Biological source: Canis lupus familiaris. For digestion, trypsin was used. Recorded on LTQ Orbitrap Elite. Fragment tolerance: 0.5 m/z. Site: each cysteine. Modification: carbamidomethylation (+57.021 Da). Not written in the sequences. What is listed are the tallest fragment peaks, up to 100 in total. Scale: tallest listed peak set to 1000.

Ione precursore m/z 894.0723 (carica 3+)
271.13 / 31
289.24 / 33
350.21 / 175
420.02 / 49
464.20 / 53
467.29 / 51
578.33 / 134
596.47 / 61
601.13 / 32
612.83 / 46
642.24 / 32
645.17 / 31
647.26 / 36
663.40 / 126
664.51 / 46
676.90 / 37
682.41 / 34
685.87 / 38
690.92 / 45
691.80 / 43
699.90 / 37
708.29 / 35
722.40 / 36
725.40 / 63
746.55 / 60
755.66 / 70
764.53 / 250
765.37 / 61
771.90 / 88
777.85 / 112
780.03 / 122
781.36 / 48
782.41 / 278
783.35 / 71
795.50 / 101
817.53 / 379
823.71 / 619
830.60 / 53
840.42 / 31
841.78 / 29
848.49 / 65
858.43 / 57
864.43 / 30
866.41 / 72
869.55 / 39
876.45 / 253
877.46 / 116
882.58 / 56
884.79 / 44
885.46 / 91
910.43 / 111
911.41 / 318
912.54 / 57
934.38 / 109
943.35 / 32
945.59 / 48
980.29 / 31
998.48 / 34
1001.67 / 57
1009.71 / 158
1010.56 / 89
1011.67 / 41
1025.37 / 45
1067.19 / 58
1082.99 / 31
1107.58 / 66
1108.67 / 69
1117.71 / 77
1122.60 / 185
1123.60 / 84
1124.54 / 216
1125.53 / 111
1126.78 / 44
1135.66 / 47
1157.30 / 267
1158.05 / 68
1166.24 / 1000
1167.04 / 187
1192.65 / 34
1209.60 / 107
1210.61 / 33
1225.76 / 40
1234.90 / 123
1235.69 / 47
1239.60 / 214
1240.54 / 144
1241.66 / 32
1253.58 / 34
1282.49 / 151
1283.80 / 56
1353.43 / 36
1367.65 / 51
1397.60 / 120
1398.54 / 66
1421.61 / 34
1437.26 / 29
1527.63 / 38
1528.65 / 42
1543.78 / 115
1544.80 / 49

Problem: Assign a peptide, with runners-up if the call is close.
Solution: LVHPTDKYSNKDCPDNAEEYER
Certainty: secure, 99%
Alternatives: n/a

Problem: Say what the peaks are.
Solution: b3 at 350.21, y3 at 467.29, y4-H2O or b10++ at 578.33, b6 at 663.40, b6 iso1 at 664.51, y5-NH3 at 708.29, y5 at 725.40, y19+++ at 777.85, b13++ at 780.03, y20-H2O+++ at 817.53, y20+++ at 823.71, y7 at 910.43, y15++ at 945.59, y16++ at 1009.71, y8 at 1025.37, y17++ at 1067.19, b19++ at 1107.58, y18++ at 1117.71, y9 at 1122.60, y9 iso1 at 1123.60, y19++ at 1166.24, y20++ at 1234.90, b21++ at 1253.58, y10 at 1282.49, b11 at 1283.80, y11 at 1397.60, y11 iso1 at 1398.54

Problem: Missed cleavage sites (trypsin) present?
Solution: 2: after K7 and K11.

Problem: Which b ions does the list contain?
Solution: b3, b6, b11, b13, b19 and b21.

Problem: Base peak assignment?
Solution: mz=1166.24; ion=y19++; description=the last 19 residues (PTDKYSNKDCPDNAEEYER), charge 2+